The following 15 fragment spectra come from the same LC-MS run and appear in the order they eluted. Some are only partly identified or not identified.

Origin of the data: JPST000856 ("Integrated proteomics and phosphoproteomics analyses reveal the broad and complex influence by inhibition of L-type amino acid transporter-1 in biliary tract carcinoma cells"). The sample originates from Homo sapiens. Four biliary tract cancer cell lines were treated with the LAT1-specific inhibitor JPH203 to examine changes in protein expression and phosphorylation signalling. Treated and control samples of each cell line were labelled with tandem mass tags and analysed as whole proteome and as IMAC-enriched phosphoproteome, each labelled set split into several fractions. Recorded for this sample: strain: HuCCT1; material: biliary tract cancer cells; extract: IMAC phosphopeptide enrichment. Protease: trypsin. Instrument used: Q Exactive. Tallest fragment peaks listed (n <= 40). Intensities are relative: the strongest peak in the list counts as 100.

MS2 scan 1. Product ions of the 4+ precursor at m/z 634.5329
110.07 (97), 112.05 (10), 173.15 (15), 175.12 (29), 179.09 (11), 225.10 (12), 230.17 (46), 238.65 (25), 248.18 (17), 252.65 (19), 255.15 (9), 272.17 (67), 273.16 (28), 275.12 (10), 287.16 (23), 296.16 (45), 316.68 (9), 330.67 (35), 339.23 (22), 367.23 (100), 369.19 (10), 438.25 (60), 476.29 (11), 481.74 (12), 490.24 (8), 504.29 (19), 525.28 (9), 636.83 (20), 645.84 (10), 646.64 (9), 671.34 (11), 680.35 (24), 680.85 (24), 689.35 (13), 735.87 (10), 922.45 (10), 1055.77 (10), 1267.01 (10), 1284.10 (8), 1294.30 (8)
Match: [+229.1629]-HHSS[+79.9663]SSQSGSSIQRHSPS[+79.9663]PR, probability 55% or [+229.1629]-HHS[+79.9663]SSSQSGSSIQRHSPS[+79.9663]PR, probability 30% or [+229.1629]-HHSSS[+79.9663]SQSGSSIQRHSPS[+79.9663]PR, probability 5% or [+229.1629]-HHSSSS[+79.9663]QSGSSIQRHSPS[+79.9663]PR, probability 5%
Species: Homo sapiens
Fragment annotation (top candidate):
b1 367.23
imm. H 110.07
y2 272.17
y4-H3PO4 438.25
intact tag 230.17
b3++ 296.16
b4-H3PO4++ 330.67
y1 175.12
b3-H2O++ 287.16
a1 339.23
b2 504.29
b2++ 252.65
y13-H3PO4++ 689.35
b7-H3PO4++ 481.74
int HS 225.10
a2 476.29
y12-H3PO4++ 645.84
y2-NH3 255.15
y5-H3PO4 525.28

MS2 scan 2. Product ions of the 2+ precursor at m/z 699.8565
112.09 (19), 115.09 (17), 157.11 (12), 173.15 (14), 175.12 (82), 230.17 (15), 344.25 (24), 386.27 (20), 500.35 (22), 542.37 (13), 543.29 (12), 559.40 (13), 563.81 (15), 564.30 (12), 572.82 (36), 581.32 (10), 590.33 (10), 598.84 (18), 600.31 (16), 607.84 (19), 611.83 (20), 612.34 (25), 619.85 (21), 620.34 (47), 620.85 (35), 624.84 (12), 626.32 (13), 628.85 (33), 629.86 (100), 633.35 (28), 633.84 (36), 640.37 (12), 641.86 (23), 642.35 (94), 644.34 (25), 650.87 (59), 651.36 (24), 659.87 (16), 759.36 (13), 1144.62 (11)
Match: [+229.1629]-RRDTS[+79.9663]GLER, probability 80% or [+229.1629]-RRDT[+79.9663]SGLER, probability 15%
Species: Homo sapiens
Fragment annotation (top candidate):
y1 175.12
precursor-H3PO4++ 650.87
y6-H3PO4 644.34
b1 386.27
imm. R-NH3 112.09
b8-H3PO4++ 563.81
intact tag 230.17
b2 542.37
y7-H3PO4 759.36
y5-H3PO4 543.29
b3-NH3 640.37
y1-H2O 157.11

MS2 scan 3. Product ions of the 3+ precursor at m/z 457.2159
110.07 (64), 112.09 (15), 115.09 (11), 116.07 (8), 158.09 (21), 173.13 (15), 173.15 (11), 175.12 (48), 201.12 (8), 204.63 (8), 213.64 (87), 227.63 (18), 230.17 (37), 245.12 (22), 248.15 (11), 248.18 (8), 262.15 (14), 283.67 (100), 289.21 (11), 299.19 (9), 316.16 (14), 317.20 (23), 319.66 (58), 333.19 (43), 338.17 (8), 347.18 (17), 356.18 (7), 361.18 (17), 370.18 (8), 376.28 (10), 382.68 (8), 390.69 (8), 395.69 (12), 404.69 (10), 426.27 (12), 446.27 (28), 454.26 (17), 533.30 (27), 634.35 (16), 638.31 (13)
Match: [+229.1629]-SHS[+79.9663]DTSIASR, probability 99%
Modified residues: a TMT 6/10/11-plex tag on the N-terminus and phosphorylation on S3
Monoisotopic mass: 1368.6238 Da
Species: Homo sapiens
Fragment annotation:
imm. H 110.07
b4-H3PO4++ 319.66
y1 175.12
y3 333.19
intact tag 230.17
y4 446.27
y5 533.30
b1 317.20
y2-NH3 245.12
y1-NH3 158.09
b2++ 227.63
b2 454.26
y6 634.35
int SI-CO 173.13
imm. R-NH3 112.09
y3-NH3 316.16
b3-H3PO4++ 262.15
b4-H3PO4 638.31
a2 426.27
a1 289.21
int SI 201.12
b5-H3PO4++ 370.18

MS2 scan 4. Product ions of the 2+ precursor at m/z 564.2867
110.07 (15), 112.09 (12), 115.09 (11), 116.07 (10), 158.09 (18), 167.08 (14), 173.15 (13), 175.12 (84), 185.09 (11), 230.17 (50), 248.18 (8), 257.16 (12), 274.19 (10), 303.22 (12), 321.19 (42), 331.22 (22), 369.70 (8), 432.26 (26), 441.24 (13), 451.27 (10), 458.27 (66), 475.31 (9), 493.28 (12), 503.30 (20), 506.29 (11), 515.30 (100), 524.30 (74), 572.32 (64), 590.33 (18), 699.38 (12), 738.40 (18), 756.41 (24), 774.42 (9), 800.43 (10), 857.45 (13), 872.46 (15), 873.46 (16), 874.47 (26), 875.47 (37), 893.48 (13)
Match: [+229.1629]-TTAS[+79.9663]PSVR, probability 98%
Modified residues: a TMT 6/10/11-plex tag on the N-terminus and phosphorylation on S4
Monoisotopic mass: 1126.5586 Da
Species: Homo sapiens
Fragment annotation:
precursor-H3PO4++ 515.30
y1 175.12
y4 458.27
b4-H3PO4 572.32
intact tag 230.17
b2 432.26
b6-H3PO4 756.41
b1 331.22
b3 503.30
y1-NH3 158.09
int PS-H2O 167.08
y4-NH3 441.24
imm. R-NH3 112.09
y2-NH3 257.16
a1 303.22
y7-H3PO4 699.38
int PS 185.09
y2 274.19
a3 475.31

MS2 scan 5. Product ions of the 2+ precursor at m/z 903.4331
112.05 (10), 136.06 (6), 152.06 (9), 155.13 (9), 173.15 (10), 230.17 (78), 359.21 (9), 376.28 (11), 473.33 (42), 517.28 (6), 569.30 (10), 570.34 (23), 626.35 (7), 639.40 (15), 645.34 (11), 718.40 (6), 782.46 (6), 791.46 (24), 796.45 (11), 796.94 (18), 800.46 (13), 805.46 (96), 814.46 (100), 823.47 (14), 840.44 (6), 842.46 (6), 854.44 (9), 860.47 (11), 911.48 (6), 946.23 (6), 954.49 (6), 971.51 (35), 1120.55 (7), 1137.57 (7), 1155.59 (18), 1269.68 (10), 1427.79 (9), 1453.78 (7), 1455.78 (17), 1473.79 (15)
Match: [+229.1629]-ETGQTRS[+79.9663]PS[+79.9663]PK[+229.1629], probability 90% or [+229.1629]-ETGQT[+79.9663]RSPS[+79.9663]PK[+229.1629], probability 5%
Modified residues: a TMT 6/10/11-plex tag on the N-terminus, phosphorylation on S7, phosphorylation on S9 and a TMT 6/10/11-plex tag on K11
Monoisotopic mass: 1804.8527 Da
Species: Homo sapiens
Fragment annotation (top candidate):
intact tag 230.17
y2 473.33
b7-H3PO4 971.51
y4-H3PO4 639.40
b4 645.34
y1 376.28
precursor-H3PO4++ 854.44
b1 359.21
b3 517.28

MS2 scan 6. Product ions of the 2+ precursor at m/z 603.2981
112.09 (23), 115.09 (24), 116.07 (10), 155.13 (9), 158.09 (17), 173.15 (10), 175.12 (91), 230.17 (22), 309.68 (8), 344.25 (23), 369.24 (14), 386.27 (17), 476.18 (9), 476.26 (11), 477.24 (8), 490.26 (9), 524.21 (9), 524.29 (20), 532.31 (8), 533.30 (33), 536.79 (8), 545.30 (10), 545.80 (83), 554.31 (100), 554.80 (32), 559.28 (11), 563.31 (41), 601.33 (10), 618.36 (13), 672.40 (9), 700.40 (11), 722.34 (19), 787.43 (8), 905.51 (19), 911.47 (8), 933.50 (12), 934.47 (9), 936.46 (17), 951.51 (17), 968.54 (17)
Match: [+229.1629]-RYS[+79.9663]VSER, probability 99%
Modified residues: a TMT 6/10/11-plex tag on the N-terminus and phosphorylation on S3
Monoisotopic mass: 1204.5804 Da
Fragment annotation:
precursor-H3PO4++ 554.31
y1 175.12
imm. R-NH3 112.09
intact tag 230.17
y6-H3PO4 722.34
y1-NH3 158.09
b1 386.27
b3-H3PO4 618.36
b6-H3PO4 933.50
y5-H3PO4 559.28
y4 490.26
b2-NH3 532.31

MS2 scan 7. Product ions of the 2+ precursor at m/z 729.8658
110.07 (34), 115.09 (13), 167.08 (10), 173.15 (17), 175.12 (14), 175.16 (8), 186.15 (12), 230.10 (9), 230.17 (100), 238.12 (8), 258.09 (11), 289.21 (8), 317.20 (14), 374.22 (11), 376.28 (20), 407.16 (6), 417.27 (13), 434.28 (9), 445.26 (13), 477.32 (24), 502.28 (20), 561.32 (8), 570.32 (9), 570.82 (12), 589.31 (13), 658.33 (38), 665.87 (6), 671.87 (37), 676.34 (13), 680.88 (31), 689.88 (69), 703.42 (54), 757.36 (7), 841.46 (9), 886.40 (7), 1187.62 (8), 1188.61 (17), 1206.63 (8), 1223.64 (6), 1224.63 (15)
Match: [+229.1629]-SGAGSS[+79.9663]PETK[+229.1629], probability 98%
Modified residues: a TMT 6/10/11-plex tag on the N-terminus, phosphorylation on S6 and a TMT 6/10/11-plex tag on K10
Monoisotopic mass: 1457.7169 Da
Species: Homo sapiens
Fragment annotation:
intact tag 230.17
y4 703.42
b6-H3PO4 658.33
precursor-H3PO4++ 680.88
y2 477.32
y1 376.28
b4 502.28
b1 317.20
a3 417.27
b5 589.31
b3 445.26
b2 374.22
a1 289.21
a5 561.32

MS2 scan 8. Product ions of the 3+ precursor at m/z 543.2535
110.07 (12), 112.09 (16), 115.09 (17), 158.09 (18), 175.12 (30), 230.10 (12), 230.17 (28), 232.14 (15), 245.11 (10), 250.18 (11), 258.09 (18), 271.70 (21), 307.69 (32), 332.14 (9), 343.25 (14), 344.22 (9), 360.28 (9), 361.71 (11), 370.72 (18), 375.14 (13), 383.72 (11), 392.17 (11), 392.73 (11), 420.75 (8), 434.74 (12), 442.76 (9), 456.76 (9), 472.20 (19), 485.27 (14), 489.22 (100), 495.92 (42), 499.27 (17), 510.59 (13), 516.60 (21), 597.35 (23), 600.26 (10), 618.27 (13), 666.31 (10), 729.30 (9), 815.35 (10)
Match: [+229.1629]-IRDTS[+79.9663]QEPC[+57.0215]GR, probability 90% or [+229.1629]-IRDT[+79.9663]SQEPC[+57.0215]GR, probability 10%
Modified residues: a TMT 6/10/11-plex tag on the N-terminus, phosphorylation on S5 and carbamidomethylation on C9
Monoisotopic mass: 1626.7388 Da
Species: Homo sapiens
Fragment annotation (top candidate):
y4 489.22
b3++ 307.69
y1 175.12
intact tag 230.17
b3-NH3 597.35
y4-NH3 472.20
y1-NH3 158.09
int PC[+57.0215] 258.09
imm. R-NH3 112.09
y2 232.14
b1 343.25
y5 618.27
y3-NH3 375.14
precursor-H3PO4+++ 510.59
int PC[+57.0215]-CO 230.10
b5-H3PO4++ 392.73
y3 392.17
b2++ 250.18
y5-H2O 600.26
y7-H3PO4 815.35
y4++ 245.11
b6-H3PO4++ 456.76
y6-NH3 729.30

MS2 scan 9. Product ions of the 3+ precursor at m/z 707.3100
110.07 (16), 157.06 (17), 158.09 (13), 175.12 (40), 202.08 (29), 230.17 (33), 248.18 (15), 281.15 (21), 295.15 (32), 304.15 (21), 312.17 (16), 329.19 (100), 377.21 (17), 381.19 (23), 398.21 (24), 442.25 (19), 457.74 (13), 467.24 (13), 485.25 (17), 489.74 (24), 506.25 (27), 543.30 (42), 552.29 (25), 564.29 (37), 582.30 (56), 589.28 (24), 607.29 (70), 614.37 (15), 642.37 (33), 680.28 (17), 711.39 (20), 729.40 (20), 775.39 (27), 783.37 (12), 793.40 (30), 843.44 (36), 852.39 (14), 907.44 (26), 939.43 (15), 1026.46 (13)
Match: [+229.1629]-M[+15.9949]ETVSNASSSSNPSS[+79.9663]PGR, probability 98%
Modified residues: a TMT 6/10/11-plex tag on the N-terminus, oxidation on M1 and phosphorylation on S15
Monoisotopic mass: 2118.9092 Da
Species: Homo sapiens
Fragment annotation:
y3 329.19
b3 607.29
y6-H3PO4 582.30
b3-CH4SO 543.30
y1 175.12
b6-CH4SO 843.44
intact tag 230.17
b4-CH4SO 642.37
b5 793.40
int SN 202.08
b2 506.25
b5-H2O 775.39
b6 907.44
b3-H2O 589.28
y4-H3PO4 398.21
b5-CH4SO 729.40
b2-CH4SO 442.25
y6 680.28
b1 377.21
y5-H3PO4 485.25
y3-NH3 312.17
y1-NH3 158.09
y8-H3PO4 783.37

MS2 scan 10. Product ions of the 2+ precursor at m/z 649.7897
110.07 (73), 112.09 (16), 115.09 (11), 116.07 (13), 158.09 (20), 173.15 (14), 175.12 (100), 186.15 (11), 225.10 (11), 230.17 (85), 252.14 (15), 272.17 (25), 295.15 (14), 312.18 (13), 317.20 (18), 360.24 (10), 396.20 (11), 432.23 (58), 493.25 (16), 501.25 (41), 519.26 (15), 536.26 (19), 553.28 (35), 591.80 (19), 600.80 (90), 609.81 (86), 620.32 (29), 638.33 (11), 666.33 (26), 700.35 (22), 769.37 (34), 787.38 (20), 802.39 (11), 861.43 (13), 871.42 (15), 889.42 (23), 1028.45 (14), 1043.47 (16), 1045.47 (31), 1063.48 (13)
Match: [+229.1629]-SDS[+79.9663]FPGSHR, probability 99%
Modified residues: a TMT 6/10/11-plex tag on the N-terminus and phosphorylation on S3
Monoisotopic mass: 1297.5655 Da
Species: Homo sapiens
Fragment annotation:
y1 175.12
precursor-H3PO4++ 600.80
intact tag 230.17
imm. H 110.07
b2 432.23
b3-H3PO4 501.25
y5 553.28
y7-H3PO4 769.37
b7-H3PO4 889.42
y6 700.35
y1-NH3 158.09
y5-NH3 536.26
b1 317.20
imm. R-NH3 112.09
y2-NH3 295.15
y2 312.18
int SH 225.10
b6-H3PO4 802.39

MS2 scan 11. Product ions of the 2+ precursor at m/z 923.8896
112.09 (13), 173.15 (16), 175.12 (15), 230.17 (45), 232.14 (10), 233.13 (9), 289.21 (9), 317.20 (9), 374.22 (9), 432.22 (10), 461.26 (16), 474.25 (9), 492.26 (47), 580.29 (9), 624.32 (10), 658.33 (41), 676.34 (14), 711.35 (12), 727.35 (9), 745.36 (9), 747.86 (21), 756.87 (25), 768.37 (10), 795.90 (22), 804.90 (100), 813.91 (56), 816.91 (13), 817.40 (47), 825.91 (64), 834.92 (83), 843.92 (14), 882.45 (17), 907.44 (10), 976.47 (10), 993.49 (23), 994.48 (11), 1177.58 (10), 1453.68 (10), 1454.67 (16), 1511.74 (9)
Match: [+229.1629]-SGSYSGRS[+79.9663]PS[+79.9663]PYGR, probability 99%
Modified residues: a TMT 6/10/11-plex tag on the N-terminus, phosphorylation on S8 and phosphorylation on S10
Monoisotopic mass: 1845.7651 Da
Species: Homo sapiens
Fragment annotation:
y4 492.26
intact tag 230.17
y6-H3PO4 658.33
b8-H3PO4 993.49
b3 461.26
y1 175.12
imm. R-NH3 112.09
b5 711.35
y2 232.14
b4 624.32
b7-NH3 907.44
b6 768.37
b2 374.22
a1 289.21
b1 317.20
y4-H2O 474.25

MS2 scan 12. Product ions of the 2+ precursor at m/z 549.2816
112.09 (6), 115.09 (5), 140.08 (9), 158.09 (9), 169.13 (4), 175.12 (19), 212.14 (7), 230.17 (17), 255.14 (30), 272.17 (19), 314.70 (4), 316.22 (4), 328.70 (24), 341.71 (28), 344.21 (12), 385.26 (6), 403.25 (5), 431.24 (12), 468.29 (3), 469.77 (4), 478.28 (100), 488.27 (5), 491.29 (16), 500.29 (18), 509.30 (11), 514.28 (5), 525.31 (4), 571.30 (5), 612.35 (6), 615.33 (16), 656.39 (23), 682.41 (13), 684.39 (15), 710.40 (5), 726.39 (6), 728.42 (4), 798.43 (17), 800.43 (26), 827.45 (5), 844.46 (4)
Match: [+229.1629]-NSTT[+79.9663]LPR, probability 65% or [+229.1629]-NST[+79.9663]TLPR, probability 35%
Species: Homo sapiens
Fragment annotation (top candidate):
y2-NH3 255.14
y1 175.12
y2 272.17
precursor-H3PO4++ 500.29
intact tag 230.17
b4-H3PO4 615.33
b1 344.21
b2 431.24
y1-NH3 158.09
y3 385.26
imm. R-NH3 112.09
a2 403.25
b3-H2O 514.28
b5-H3PO4 728.42
a1 316.22
y4-H3PO4 468.29

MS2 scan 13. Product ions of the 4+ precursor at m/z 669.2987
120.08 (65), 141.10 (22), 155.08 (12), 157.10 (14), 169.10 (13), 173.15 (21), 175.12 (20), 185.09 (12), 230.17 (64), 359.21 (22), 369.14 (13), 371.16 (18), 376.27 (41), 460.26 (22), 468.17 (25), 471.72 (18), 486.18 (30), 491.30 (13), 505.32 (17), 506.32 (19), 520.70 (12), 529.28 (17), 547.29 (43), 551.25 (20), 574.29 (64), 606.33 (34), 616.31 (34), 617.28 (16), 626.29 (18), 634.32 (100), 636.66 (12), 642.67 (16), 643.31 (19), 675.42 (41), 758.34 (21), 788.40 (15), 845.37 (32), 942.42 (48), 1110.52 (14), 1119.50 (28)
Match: [+229.1629]-ETSSPGTDDVFTPAPSDS[+79.9663]PSSQR, probability 99%
Modified residues: a TMT 6/10/11-plex tag on the N-terminus and phosphorylation on S18
Monoisotopic mass: 2673.1646 Da
Species: Homo sapiens
Fragment annotation:
b4 634.32
imm. F 120.08
intact tag 230.17
y5 574.29
y9-H3PO4 942.42
b3 547.29
b4-H2O 616.31
a4 606.33
y8-H3PO4 845.37
int PGTDD 486.18
b9 1119.50
b2 460.26
int PA-CO 141.10
b1 359.21
y7-H3PO4 758.34
y1 175.12
y6-H3PO4 643.31
int PGTD 371.16
y9-H3PO4++ 471.72
b3-H2O 529.28
b6 788.40
y11-H3PO4 1110.52
int SP-CO 157.10
int PA 169.10
y9++ 520.70
int PG 155.08
int SP 185.09

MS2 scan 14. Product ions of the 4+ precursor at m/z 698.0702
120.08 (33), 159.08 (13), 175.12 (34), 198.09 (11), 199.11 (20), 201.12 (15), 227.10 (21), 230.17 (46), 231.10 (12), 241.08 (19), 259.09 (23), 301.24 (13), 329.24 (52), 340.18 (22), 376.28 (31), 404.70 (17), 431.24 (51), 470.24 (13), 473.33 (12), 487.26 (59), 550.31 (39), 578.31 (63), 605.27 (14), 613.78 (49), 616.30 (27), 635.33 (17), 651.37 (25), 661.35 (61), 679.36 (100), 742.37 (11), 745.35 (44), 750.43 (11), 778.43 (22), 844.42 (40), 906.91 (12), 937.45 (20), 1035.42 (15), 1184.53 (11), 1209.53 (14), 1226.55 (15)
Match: [+229.1629]-GSGFTVTGGTEELPEEEGGGGS[+79.9663]GGRR, probability 90%
Modified residues: a TMT 6/10/11-plex tag on the N-terminus and phosphorylation on S22
Monoisotopic mass: 2788.2504 Da
Species: Homo sapiens
Fragment annotation:
b5 679.36
b4 578.31
b5-H2O 661.35
b3 431.24
y13-H3PO4++ 613.78
intact tag 230.17
y1 175.12
imm. F 120.08
a5 651.37
int EE 259.09
int ELP 340.18
b6 778.43
int PE 227.10
int PE-CO 199.11
int EE-H2O 241.08
y13-H3PO4 1226.55
int TV 201.12
int TG 159.08
int TE 231.10
y19-H3PO4++ 906.91
y9-H3PO4 742.37
a6 750.43

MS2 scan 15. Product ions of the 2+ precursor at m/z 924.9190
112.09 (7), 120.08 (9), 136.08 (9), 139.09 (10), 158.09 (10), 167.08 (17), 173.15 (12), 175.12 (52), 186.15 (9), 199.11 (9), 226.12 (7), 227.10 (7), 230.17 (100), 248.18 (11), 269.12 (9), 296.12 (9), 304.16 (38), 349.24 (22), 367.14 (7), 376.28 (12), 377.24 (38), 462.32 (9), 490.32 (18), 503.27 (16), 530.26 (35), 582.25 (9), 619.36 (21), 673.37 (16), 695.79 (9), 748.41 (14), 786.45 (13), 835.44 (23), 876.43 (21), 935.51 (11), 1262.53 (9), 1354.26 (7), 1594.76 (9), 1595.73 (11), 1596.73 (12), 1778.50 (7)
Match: [+229.1629]-FLEESVSMS[+79.9663]PEER, probability 70% or [+229.1629]-FLEESVS[+79.9663]MSPEER, probability 25%
Species: Homo sapiens
Fragment annotation (top candidate):
intact tag 230.17
y1 175.12
b1 377.24
y2 304.16
y4 530.26
b5 835.44
a1 349.24
b3 619.36
b2 490.32
b4 748.41
y1-NH3 158.09
imm. F 120.08
int PE-CO 199.11
a2 462.32
int PE 227.10
imm. R-NH3 112.09